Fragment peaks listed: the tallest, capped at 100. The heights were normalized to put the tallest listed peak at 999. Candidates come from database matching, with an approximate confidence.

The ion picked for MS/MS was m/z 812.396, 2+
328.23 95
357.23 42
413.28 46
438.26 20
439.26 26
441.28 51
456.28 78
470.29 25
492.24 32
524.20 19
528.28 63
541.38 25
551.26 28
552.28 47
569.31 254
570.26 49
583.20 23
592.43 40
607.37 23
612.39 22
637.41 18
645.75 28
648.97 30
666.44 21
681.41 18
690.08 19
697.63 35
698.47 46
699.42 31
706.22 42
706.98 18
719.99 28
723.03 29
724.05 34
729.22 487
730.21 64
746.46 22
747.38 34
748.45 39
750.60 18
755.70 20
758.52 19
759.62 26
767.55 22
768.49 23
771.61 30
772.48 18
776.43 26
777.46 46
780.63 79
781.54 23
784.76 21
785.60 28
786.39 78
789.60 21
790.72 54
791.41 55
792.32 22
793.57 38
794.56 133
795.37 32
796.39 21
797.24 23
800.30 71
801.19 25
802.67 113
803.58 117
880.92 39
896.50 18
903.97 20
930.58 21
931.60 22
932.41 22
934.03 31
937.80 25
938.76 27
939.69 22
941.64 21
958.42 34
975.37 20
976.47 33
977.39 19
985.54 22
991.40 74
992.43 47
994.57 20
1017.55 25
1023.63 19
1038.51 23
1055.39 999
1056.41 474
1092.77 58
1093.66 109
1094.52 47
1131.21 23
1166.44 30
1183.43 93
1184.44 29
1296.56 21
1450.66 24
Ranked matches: {"VLDLQPM[+15.9949]GM[+15.9949]DGFLR": 0.99}
Modifications: oxidation on M7 and oxidation on M9
Elemental formula: C70H114N18O22S2
Matched intensity: 44%
Stretches of unproven order: V1-D3, M7-M9, G11-R14
Explained peaks:
m/z 492.24: y4
m/z 607.37: y5 +D
m/z 958.42: y8 +M[+15.9949]GM[+15.9949]
m/z 1055.39: y9 +P
m/z 1183.43: y10 +Q
m/z 1296.56: y11 +L
m/z 328.23: b3 +VLD
m/z 441.28: b4 +L
m/z 569.31: b5 +Q
m/z 666.44: b6 +P
m/z 1017.55: b9 +M[+15.9949]GM[+15.9949]
m/z 1038.51: y9-NH3
m/z 1166.44: y10-NH3
m/z 551.26: b5-H2O
m/z 552.28: b5-NH3
m/z 413.28: a4
m/z 541.38: a5
m/z 803.58: precursor-H2O++
m/z 570.26: b5 isotope
m/z 1056.41: y9 isotope
m/z 1184.44: y10 isotope

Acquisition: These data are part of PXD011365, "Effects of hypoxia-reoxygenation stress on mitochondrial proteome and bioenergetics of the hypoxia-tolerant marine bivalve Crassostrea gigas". Taxon: Magallana gigas. Conditions of this sample: material: gill mitochondria; extract: phosphoprotein-enriched mitochondrial proteins. Protein cleavage by trypsin. Expect fragment mass errors of up to 0.5 m/z.